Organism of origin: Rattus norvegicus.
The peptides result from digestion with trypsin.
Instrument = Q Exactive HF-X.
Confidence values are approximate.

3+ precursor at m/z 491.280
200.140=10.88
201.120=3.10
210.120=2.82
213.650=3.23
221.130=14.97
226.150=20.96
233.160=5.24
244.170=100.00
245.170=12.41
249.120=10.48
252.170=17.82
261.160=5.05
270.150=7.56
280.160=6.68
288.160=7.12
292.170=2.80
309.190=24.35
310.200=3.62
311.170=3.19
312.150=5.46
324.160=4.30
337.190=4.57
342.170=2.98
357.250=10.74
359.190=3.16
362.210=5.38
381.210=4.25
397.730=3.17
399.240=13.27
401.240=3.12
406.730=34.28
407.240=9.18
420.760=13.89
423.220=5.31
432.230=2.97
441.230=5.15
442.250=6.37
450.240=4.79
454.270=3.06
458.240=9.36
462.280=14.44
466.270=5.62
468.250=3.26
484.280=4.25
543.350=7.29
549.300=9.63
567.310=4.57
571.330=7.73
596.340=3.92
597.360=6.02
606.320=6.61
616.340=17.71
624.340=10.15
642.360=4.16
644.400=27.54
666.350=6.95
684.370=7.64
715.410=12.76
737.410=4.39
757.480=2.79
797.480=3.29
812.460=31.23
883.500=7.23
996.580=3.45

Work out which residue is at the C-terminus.
The residue is lysine (K).

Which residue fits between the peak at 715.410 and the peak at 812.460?
Peak-to-peak difference 97.050; matches proline (P), residue mass 97.053.

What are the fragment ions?
359.190: y3 +PDK, 616.340: y5 +TR, 715.410: y6 +V, 812.460: y7 +P, 406.730: y7^2+, 883.500: y8 +A, 442.250: y8^2+, 996.580: y9 +L, 342.170: y3-NH3, 397.730: y7-H2O^2+, 210.120: b2-H2O, 311.170: b3-H2O, 312.150: b3-NH3, 458.240: b4-H2O, 571.330: b5-H2O, 642.360: b6-H2O, 200.140: a2, 666.350: internal PVTRPD

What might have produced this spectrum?
QVTFLAPVTRPDK - 0.99

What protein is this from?
Oxaloacetate tautomerase Fahd2a, mitochondrial (Fahd2a, B2RYW9), residues 95 to 107.